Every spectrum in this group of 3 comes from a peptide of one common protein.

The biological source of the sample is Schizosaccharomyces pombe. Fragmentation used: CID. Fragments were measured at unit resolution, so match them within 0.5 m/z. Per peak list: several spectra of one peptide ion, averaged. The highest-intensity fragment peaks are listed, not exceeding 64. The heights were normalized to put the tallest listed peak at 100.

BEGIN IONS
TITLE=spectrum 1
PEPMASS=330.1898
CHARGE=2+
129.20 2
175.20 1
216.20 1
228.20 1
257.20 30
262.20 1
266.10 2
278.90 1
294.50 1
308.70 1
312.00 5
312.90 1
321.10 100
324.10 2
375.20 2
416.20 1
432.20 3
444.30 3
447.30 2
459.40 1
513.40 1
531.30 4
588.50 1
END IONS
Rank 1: AGSPISK
P(correct): 98%
Fragment assignments: [(444.30, "y4"), (531.30, "y5"), (266.10, "y5++"), (257.20, "y5-H2O++"), (321.10, "parent-H2O++")]

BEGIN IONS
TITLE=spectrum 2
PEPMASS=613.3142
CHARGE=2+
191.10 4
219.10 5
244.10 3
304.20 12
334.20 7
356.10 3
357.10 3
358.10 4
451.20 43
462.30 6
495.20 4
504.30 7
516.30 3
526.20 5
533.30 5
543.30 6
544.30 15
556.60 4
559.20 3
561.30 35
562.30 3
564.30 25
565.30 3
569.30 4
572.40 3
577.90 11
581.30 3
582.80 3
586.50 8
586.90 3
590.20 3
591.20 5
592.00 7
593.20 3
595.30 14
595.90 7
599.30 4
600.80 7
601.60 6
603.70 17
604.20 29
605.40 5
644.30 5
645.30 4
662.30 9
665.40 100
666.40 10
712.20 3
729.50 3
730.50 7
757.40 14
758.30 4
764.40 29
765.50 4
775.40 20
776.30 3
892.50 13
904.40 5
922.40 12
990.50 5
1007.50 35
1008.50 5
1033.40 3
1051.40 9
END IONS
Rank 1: AFDQVTLFER
P(correct): 99%
Fragment assignments: [(304.20, "y2"), (451.20, "y3"), (564.30, "y4"), (665.40, "y5"), (764.40, "y6"), (892.50, "y7"), (1007.50, "y8"), (504.30, "y8++"), (577.90, "y9++"), (219.10, "b2"), (334.20, "b3"), (462.30, "b4"), (561.30, "b5"), (662.30, "b6"), (775.40, "b7"), (922.40, "b8"), (1051.40, "b9"), (990.50, "y8-NH3"), (543.30, "b5-H2O"), (544.30, "b5-NH3"), (644.30, "b6-H2O"), (757.40, "b7-H2O"), (904.40, "b8-H2O"), (1033.40, "b9-H2O"), (191.10, "a2"), (533.30, "a5"), (604.20, "parent-H2O++"), (562.30, "b5 13C"), (565.30, "y4 13C"), (666.40, "y5 13C"), (765.50, "y6 13C"), (776.30, "b7 13C"), (1008.50, "y8 13C")]

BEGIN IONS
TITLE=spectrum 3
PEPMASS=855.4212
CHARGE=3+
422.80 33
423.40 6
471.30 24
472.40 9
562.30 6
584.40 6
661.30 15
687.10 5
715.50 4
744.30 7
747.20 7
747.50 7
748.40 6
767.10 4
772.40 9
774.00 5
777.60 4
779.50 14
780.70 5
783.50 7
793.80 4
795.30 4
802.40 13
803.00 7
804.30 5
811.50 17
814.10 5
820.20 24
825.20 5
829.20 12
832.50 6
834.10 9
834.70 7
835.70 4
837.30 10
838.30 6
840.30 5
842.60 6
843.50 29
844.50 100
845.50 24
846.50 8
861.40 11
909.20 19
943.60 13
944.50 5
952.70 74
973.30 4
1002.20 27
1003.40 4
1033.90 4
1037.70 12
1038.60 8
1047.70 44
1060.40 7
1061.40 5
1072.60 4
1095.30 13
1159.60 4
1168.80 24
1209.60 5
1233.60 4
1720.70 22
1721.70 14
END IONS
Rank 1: DIFDAVSIC[+57.0215]NGHYEVPYIPNIK
P(correct): 99%
Fragment assignments: [(471.30, "y4"), (584.40, "y5"), (747.50, "y6"), (844.50, "y7"), (422.80, "y7++"), (943.60, "y8"), (1072.60, "y9"), (687.10, "y11++"), (715.50, "y12++"), (772.40, "y13++"), (909.20, "y15++"), (952.70, "y16++"), (1002.20, "y17++"), (1037.70, "y18++"), (1095.30, "y19++"), (1168.80, "y20++"), (779.50, "y20+++"), (562.30, "b5"), (661.30, "b6"), (861.40, "b8"), (811.50, "b14++"), (1720.70, "b15"), (1047.70, "b18++"), (1209.60, "b21++"), (1159.60, "y20-H2O++"), (802.40, "b14-H2O++"), (843.50, "b8-H2O or y14-H2O++"), (472.40, "y4 13C"), (845.50, "y7 13C"), (944.50, "y8 13C"), (1721.70, "b15 13C")]

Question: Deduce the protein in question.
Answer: Thiol-specific monooxygenase (fmo1, Q9HFE4).

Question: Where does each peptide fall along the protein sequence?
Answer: AFDQVTLFER (30-39), AGSPISK (157-163), DIFDAVSICNGHYEVPYIPNIK (164-185).

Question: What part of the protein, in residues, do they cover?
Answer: That is 39 of 447 residues, so 9%.